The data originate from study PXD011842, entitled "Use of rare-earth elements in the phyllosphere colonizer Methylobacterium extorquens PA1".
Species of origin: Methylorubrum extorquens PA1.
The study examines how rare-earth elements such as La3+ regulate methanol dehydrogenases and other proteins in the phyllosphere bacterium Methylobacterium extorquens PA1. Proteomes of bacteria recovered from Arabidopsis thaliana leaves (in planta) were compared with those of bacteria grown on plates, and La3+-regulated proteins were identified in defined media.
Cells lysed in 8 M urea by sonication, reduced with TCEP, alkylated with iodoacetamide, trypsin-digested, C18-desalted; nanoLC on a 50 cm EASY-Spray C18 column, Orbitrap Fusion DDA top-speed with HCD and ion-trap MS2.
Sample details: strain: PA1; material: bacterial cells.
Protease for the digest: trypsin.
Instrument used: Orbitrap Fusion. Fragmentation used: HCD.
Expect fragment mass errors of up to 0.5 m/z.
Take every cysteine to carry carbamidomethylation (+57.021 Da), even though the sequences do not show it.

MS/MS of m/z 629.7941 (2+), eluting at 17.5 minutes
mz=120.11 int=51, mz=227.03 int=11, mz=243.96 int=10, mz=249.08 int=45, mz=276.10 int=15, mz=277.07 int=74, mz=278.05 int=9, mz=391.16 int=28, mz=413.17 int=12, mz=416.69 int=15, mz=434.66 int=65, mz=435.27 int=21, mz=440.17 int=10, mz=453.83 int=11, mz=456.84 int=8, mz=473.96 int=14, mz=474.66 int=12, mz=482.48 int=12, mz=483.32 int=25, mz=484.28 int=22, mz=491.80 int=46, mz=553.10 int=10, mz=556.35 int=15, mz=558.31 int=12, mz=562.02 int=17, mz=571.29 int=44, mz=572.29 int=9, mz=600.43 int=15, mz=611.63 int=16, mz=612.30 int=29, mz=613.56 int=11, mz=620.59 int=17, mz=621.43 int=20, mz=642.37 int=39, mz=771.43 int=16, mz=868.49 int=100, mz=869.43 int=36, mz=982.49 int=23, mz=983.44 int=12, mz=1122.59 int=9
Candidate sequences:
1. FENPEASAHTR (prob. 99%)
Calculated mass: 1257.5738 Da | Error: -0.1 ppm | Share of listed intensity explained: 62% | Backbone bonds with an ion: 9 of 10 | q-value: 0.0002 | Order not shown by the fragments: T10-R11
Peaks accounted for: y2 (276.10); y3 (413.17); y4 (484.28); y5 (571.29); y6 (642.37); y7 (771.43); y8 (868.49); y8 2+ (434.66); y9 (982.49); y9 2+ (491.80); y10 2+ (556.35); b2 (277.07); b3 (391.16); b9 (983.44); a2 (249.08); y5 isotope (572.29); y8 isotope (869.43)